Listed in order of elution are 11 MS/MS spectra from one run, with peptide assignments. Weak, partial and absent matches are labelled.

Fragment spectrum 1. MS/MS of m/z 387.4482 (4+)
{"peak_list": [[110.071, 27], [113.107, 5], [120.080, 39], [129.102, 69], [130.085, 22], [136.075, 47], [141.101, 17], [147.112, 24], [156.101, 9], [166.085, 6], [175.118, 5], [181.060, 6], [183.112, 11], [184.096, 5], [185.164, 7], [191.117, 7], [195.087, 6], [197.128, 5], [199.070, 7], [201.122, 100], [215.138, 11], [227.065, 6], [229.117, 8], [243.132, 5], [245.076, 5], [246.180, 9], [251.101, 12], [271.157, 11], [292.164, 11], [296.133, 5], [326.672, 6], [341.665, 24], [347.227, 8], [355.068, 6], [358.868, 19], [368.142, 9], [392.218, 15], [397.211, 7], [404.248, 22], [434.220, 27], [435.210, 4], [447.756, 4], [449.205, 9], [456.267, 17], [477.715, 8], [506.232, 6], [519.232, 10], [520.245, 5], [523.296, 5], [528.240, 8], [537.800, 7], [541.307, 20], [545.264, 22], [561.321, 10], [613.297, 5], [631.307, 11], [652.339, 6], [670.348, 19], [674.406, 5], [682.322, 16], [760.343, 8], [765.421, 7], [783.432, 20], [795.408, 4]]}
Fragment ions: 147.112 -> y(1) | 246.180 -> y(2) | 347.227 -> y(3) | 404.248 -> y(4) | 541.307 -> y(5) | 271.157 -> y(5) 2+ | 670.348 -> y(6) | 783.432 -> y(7) | 392.218 -> y(7) 2+ | 456.267 -> y(8) 2+ | 537.800 -> y(9) 2+ | 358.868 -> y(9) 3+ | 397.211 -> y(10) 3+ | 229.117 -> b(2) | 129.102 -> y(1)-H2O | 130.085 -> y(1)-NH3 | 523.296 -> y(5)-H2O | 652.339 -> y(6)-H2O | 326.672 -> y(6)-H2O 2+ | 765.421 -> y(7)-H2O | 447.756 -> y(8)-NH3 2+ | 201.122 -> a(2) | 195.087 -> internal-HG | 215.138 -> internal-LE-CO | 227.065 -> internal-ED-H2O | 243.132 -> internal-LE | 245.076 -> internal-ED | 292.164 -> internal-YK | 296.133 -> internal-HGT | 110.071 -> imm. H | 136.075 -> imm. Y
Ranking:
  DLEDYKIEHGTVK | 75%

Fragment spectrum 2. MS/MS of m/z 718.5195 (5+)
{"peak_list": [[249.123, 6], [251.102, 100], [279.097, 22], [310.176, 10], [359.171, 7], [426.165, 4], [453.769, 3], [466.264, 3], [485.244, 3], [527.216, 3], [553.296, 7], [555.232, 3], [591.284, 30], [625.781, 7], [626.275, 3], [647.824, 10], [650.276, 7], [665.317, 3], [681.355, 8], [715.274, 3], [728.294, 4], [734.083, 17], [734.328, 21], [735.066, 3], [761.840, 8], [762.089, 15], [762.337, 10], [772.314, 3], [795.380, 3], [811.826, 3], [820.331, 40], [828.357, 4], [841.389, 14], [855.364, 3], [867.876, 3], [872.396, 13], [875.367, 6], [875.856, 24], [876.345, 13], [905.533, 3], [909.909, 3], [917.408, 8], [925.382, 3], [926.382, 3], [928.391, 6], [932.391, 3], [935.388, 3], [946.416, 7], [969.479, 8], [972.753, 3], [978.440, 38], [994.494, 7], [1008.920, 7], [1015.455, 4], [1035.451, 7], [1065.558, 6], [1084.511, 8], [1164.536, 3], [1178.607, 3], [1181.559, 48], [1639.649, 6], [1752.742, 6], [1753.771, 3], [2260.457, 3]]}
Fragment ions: 310.176 -> y(2) | 466.264 -> y(4) | 553.296 -> y(5) | 681.355 -> y(6) | 841.389 -> y(7) | 969.479 -> y(8) | 485.244 -> y(8) 2+ | 1084.511 -> y(9) | 1181.559 -> y(10) | 591.284 -> y(10) 2+ | 647.824 -> y(11) 2+ | 978.440 -> y(25) 3+ | 279.097 -> b(2) | 426.165 -> b(3) | 527.216 -> b(4) | 1164.536 -> y(10)-NH3 | 251.102 -> a(2) | 249.123 -> internal-FT | 715.274 -> internal-PIDC(cam)ND
Ranking:
  DYFTQPSTC(cam)HEGRPIDC(cam)NDIPDKC(cam)QSGVYK at M+1 | 85%

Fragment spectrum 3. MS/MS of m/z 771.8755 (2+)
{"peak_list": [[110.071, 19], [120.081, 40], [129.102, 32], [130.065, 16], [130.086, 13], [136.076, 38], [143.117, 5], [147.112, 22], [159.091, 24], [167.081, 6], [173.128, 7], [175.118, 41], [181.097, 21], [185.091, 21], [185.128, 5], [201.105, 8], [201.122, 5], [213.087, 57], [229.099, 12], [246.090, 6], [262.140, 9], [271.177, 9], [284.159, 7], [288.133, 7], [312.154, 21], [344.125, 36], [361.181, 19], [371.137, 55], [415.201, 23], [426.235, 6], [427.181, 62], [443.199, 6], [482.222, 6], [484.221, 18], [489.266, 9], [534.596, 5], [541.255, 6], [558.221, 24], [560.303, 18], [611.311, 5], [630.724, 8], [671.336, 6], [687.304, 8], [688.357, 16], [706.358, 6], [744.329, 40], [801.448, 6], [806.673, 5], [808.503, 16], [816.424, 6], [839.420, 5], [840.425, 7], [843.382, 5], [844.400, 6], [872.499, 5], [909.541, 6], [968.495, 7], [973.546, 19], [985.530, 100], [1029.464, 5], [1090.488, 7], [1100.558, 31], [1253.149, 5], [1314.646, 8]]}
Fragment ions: nothing assigned
Ranking: no peptide assigned

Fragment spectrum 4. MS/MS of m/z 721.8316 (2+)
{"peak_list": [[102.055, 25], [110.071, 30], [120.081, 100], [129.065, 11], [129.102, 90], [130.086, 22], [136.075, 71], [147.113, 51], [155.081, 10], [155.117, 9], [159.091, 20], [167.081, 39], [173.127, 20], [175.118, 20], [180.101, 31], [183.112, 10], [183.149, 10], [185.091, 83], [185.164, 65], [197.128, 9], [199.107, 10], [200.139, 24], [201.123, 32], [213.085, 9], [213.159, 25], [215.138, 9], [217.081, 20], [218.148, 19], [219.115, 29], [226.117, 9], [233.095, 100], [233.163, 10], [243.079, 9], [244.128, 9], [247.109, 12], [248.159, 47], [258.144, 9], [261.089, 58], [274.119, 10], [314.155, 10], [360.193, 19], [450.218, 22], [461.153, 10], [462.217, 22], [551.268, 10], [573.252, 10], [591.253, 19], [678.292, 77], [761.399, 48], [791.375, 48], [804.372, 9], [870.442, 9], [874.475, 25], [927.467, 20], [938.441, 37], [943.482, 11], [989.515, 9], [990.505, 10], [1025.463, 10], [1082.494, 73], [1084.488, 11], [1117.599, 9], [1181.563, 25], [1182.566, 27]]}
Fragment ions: 147.113 -> y(1) | 218.148 -> y(2) | 462.217 -> y(4) | 591.253 -> y(5) | 678.292 -> y(6) | 791.375 -> y(7) | 938.441 -> y(8) | 1025.463 -> y(9) | 1082.494 -> y(10) | 1181.563 -> y(11) | 261.089 -> b(2) | 129.102 -> y(1)-H2O | 130.086 -> y(1)-NH3 | 200.139 -> y(2)-H2O | 201.123 -> y(2)-NH3 | 573.252 -> y(5)-H2O | 243.079 -> b(2)-H2O | 102.055 -> a(1) | 233.095 -> a(2) | 217.081 -> internal-SE | 226.117 -> internal-VGS-H2O | 244.128 -> internal-VGS | 120.081 -> imm. F | 1182.566 -> y(11) isotope
Ranking:
  EMVGSFLSEDEAK at M+1 | 99%

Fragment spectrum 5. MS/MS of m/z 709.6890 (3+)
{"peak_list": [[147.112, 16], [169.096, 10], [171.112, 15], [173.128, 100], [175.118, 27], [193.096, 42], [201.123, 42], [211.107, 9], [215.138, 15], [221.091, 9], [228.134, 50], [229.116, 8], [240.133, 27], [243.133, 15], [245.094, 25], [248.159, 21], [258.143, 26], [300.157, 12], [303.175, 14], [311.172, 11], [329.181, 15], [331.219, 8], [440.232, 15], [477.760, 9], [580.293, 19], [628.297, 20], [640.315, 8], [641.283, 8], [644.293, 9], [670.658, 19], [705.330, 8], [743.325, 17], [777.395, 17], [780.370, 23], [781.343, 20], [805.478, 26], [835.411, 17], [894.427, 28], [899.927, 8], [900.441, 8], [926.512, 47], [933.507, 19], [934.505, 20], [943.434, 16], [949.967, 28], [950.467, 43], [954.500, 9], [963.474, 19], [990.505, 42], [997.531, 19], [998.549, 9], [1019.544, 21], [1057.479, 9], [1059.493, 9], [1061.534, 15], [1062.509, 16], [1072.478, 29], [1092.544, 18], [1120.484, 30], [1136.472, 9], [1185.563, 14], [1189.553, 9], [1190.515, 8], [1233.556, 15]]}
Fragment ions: 175.118 -> y(1) | 331.219 -> y(2) | 477.760 -> y(7) 2+ | 835.411 -> y(13) 2+ | 899.927 -> y(14) 2+ | 228.134 -> b(2) | 329.181 -> b(3) | 705.330 -> y(11)-NH3 2+ | 211.107 -> b(2)-NH3 | 311.172 -> b(3)-H2O
Ranking:
  VQTEDKN(deam)EIDTLFFDRR | 55%
  VQTEDKNEIDTLFFDRR at M+1 | 35%

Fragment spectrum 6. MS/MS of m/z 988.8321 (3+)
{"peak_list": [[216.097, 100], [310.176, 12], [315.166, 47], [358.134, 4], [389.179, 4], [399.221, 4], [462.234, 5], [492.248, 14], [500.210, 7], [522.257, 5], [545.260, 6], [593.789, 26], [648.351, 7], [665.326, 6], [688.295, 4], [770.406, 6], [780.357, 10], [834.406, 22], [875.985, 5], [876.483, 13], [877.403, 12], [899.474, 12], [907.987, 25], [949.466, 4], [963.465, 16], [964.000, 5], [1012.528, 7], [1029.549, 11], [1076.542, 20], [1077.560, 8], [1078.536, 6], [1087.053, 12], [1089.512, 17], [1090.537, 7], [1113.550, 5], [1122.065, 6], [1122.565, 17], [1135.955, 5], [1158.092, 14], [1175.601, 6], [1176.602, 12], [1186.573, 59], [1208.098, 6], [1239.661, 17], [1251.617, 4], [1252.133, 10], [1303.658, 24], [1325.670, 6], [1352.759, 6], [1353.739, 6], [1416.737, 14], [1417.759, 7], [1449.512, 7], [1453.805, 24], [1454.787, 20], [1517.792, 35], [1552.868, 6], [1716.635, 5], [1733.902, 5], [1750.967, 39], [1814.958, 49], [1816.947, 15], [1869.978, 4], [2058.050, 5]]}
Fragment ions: 492.248 -> y(4) | 648.351 -> y(5) | 834.406 -> y(7) | 963.465 -> y(8) | 1076.542 -> y(9) | 1175.601 -> y(10) | 1303.658 -> y(11) | 1416.737 -> y(12) | 1517.792 -> y(13) | 1814.958 -> y(16) | 907.987 -> y(16) 2+ | 2058.050 -> y(18) | 1029.549 -> y(18) 2+ | 1087.053 -> y(19) 2+ | 1122.565 -> y(20) 2+ | 1158.092 -> y(21) 2+ | 1252.133 -> y(23) 2+ | 1325.670 -> y(24) 2+ | 216.097 -> b(2) | 315.166 -> b(3) | 462.234 -> b(4) | 1239.661 -> y(11)-CH4SO | 1352.759 -> y(12)-CH4SO | 1453.805 -> y(13)-CH4SO | 1552.868 -> y(14)-CH4SO | 1750.967 -> y(16)-CH4SO | 875.985 -> y(16)-CH4SO 2+ | 899.474 -> y(16)-NH3 2+ | 1078.536 -> y(19)-NH3 2+ | 1113.550 -> y(20)-H2O 2+ | 399.221 -> internal-PTVT
Ranking:
  SQVFSTAADN(deam)QPTVTIQVLEGERPM(ox)TK | 50%
  SQVFSTAADNQ(deam)PTVTIQVLEGERPM(ox)TK | 25%
  SQVFSTAADNQPTVTIQVLEGERPM(ox)TK at M+1 | 20%

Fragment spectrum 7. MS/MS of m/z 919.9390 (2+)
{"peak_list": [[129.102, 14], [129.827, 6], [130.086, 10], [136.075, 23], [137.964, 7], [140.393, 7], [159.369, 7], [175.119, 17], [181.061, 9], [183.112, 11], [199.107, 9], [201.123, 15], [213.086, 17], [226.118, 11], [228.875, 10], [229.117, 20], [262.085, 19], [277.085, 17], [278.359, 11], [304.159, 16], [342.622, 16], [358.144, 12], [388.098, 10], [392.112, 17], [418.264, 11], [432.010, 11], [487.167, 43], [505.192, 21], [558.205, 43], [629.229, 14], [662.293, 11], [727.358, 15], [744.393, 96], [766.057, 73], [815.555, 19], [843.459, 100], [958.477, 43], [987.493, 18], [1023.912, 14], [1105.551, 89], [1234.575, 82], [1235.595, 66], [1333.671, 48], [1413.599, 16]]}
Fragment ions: 175.119 -> y(1) | 304.159 -> y(2) | 744.393 -> y(6) | 843.459 -> y(7) | 958.477 -> y(8) | 1105.551 -> y(9) | 1234.575 -> y(10) | 1333.671 -> y(11) | 229.117 -> b(2) | 505.192 -> b(4) | 727.358 -> y(6)-NH3 | 201.123 -> a(2) | 199.107 -> internal-PT | 277.085 -> internal-EM(ox) | 392.112 -> internal-DEM(ox)
Ranking:
  LDEM(ox)VEFDVPTLEER at M+1 | 90%

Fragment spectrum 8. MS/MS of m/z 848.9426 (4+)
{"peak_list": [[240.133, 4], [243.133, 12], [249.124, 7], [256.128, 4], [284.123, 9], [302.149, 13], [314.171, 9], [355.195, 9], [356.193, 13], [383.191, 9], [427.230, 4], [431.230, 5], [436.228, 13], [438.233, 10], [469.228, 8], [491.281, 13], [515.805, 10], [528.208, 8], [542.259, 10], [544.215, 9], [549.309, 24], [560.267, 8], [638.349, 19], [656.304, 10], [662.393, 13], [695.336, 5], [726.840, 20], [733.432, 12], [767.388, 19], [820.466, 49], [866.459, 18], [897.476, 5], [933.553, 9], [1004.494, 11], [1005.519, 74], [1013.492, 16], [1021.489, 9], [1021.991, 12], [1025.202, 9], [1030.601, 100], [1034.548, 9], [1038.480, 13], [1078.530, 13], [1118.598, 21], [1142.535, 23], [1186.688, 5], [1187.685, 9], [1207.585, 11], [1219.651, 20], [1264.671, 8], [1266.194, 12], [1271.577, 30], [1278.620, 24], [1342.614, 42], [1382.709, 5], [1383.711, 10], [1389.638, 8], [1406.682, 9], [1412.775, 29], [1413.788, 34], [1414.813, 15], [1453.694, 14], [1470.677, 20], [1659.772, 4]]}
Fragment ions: 436.228 -> y(4) | 549.309 -> y(5) | 662.393 -> y(6) | 733.432 -> y(7) | 820.466 -> y(8) | 933.553 -> y(9) | 1030.601 -> y(10) | 515.805 -> y(10) 2+ | 1186.688 -> y(12) | 1412.775 -> y(14) | 1034.548 -> y(19) 2+ | 1264.671 -> y(23) 2+ | 249.124 -> b(2) | 302.149 -> b(3)-H2O | 240.133 -> internal-APA | 256.128 -> internal-PAS | 284.123 -> internal-PEG | 355.195 -> internal-EKP | 383.191 -> internal-PEGV | 528.208 -> internal-PDWE | 544.215 -> internal-PASQC(cam) | 656.304 -> internal-PDWEK | 1187.685 -> y(12) isotope | 1413.788 -> y(14) isotope
Ranking:
  FTAPASQC(cam)PIIHPDWEKPEGVPISAIIFGGR at M+2 | 90%

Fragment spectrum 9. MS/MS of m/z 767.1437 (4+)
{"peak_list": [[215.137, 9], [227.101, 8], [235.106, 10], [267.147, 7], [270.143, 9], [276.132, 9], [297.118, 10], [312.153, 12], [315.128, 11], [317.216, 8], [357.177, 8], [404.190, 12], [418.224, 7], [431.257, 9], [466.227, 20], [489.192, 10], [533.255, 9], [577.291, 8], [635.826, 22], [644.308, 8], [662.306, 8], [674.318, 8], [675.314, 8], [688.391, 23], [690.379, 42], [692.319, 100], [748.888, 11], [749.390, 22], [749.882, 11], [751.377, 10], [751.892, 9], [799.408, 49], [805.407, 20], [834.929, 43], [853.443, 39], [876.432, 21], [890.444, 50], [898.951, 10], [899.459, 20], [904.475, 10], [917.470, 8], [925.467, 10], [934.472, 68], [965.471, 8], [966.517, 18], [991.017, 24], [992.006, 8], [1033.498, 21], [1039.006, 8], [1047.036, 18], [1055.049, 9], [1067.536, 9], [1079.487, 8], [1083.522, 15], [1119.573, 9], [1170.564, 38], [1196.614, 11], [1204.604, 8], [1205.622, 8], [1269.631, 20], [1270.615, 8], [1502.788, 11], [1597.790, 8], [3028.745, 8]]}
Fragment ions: 317.216 -> y(3) | 431.257 -> y(4) | 688.391 -> y(6) | 904.475 -> y(8) | 748.888 -> y(14) 2+ | 1597.790 -> y(15) | 799.408 -> y(15) 2+ | 834.929 -> y(16) 2+ | 899.459 -> y(17) 2+ | 1119.573 -> y(21) 2+ | 533.255 -> b(6) | 1083.522 -> b(10) | 1196.614 -> b(11) | 890.444 -> y(17)-H2O 2+ | 1047.036 -> y(20)-NH3 2+ | 315.128 -> b(4)-H2O | 662.306 -> b(7)-H2O | 357.177 -> internal-ENI | 404.190 -> internal-FQQ | 749.390 -> y(14) 2+ isotope
Ranking:
  SASSLSFFQQIAEATGGNVHKTDKENIGK at M+1 | 90%

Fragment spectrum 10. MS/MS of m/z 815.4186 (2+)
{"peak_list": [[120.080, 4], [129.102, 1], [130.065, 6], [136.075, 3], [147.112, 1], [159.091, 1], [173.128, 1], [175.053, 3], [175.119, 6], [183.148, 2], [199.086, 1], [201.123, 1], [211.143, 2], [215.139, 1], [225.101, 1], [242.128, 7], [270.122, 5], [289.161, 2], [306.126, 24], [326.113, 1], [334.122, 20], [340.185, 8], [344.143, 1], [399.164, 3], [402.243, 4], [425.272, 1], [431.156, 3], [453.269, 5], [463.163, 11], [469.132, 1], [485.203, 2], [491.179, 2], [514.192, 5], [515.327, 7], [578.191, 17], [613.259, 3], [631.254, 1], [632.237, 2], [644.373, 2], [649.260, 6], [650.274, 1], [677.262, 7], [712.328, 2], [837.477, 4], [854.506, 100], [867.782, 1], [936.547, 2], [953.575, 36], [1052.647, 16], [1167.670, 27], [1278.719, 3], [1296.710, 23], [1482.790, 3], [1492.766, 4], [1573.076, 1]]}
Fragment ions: 175.119 -> y(1) | 289.161 -> y(2) | 402.243 -> y(3) | 515.327 -> y(4) | 854.506 -> y(7) | 953.575 -> y(8) | 1052.647 -> y(9) | 1167.670 -> y(10) | 1296.710 -> y(11) | 1482.790 -> y(12) | 334.122 -> b(2) | 463.163 -> b(3) | 578.191 -> b(4) | 677.262 -> b(5) | 837.477 -> y(7)-NH3 | 936.547 -> y(8)-NH3 | 270.122 -> b(2)-CH4SO | 399.164 -> b(3)-CH4SO | 514.192 -> b(4)-CH4SO | 613.259 -> b(5)-CH4SO | 712.328 -> b(6)-CH4SO | 306.126 -> a(2) | 649.260 -> a(5) | 340.185 -> internal-PVE(me) | 344.143 -> internal-EDV | 431.156 -> internal-WED | 453.269 -> internal-PVE(me)I | 159.091 -> imm. W
Ranking:
  M(ox)WEDVVPVE(me)IINR | 50%

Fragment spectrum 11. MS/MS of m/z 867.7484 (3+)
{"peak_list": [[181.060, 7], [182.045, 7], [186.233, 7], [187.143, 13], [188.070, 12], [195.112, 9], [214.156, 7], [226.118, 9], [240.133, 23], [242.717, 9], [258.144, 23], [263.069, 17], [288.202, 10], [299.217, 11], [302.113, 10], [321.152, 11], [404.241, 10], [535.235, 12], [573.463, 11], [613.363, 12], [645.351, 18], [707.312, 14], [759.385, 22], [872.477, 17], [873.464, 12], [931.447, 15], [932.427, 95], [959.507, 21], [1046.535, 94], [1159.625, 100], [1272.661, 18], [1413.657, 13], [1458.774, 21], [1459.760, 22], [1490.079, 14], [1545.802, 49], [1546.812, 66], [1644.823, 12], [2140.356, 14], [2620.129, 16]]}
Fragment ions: 288.202 -> y(2) | 645.351 -> y(5) | 759.385 -> y(6) | 872.477 -> y(7) | 959.507 -> y(8) | 1046.535 -> y(9) | 1159.625 -> y(10) | 1458.774 -> y(13) | 1545.802 -> y(14) | 258.144 -> b(3) | 240.133 -> b(3)-H2O | 263.069 -> internal-DM(ox) | 302.113 -> internal-WD | 1546.812 -> y(14) isotope
Ranking:
  GSIYSWDM(ox)VSGEILSSLNGHYIR at M+1 | 80%
  GSIYSW(ox)DMVSGEILSSLNGHYIR at M+1 | 10%

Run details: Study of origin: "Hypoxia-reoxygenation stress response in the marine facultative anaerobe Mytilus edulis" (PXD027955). The sample material stems from Mytilus edulis. Sample conditions: material: digestive gland mitochondria; extract: phosphoprotein enrichment; treatment: normoxic control. For digestion, trypsin was used. The instrument in this experiment was Q Exactive.